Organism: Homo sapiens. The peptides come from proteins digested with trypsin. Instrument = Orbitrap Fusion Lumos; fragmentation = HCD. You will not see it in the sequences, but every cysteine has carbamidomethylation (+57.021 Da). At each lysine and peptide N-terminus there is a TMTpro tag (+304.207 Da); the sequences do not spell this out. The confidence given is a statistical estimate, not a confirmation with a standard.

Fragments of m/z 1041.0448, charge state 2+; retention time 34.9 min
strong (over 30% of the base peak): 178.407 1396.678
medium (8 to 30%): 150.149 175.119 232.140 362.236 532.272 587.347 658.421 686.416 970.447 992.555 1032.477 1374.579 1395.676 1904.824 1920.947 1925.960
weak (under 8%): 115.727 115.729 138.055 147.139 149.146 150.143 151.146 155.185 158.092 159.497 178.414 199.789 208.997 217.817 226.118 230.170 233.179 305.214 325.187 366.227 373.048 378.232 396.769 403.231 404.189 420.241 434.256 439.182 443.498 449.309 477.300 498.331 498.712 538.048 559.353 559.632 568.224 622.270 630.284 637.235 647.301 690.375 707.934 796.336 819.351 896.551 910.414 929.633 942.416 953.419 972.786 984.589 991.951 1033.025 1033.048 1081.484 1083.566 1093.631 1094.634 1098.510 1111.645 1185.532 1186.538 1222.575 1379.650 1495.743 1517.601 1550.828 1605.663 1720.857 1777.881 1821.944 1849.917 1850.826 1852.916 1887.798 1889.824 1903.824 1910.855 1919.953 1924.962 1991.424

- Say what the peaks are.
    175.12 y1 +R
  403.23 y3 +LD
  532.27 y4 +E
  647.30 y5 +D
  970.45 y8 +PPE
  1098.51 y9 +Q
  1185.53 y10 +S
  1395.68 y12 +PL
  362.24 b1 +G
  587.35 b3 +PQ
  686.42 b4 +V
  896.55 b6 +PL
  1111.65 b8 +SQ
  158.09 y1-NH3
  953.42 y8-NH3
  1081.48 y9-NH3
  1093.63 b8-H2O
  559.35 a3
  658.42 a4
  325.19 internal PQV
  439.18 internal PPED
  568.22 internal PPEDE
  305.21 cleaved tag
  1094.63 b8-H2O isotope
  1186.54 y10 isotope

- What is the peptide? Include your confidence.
  GPQVPLSQPPEDELDR
Assignment confidence: 99%

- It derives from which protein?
  Thyroid receptor-interacting protein 6 (TRIP6, Q15654), residues 243 to 258.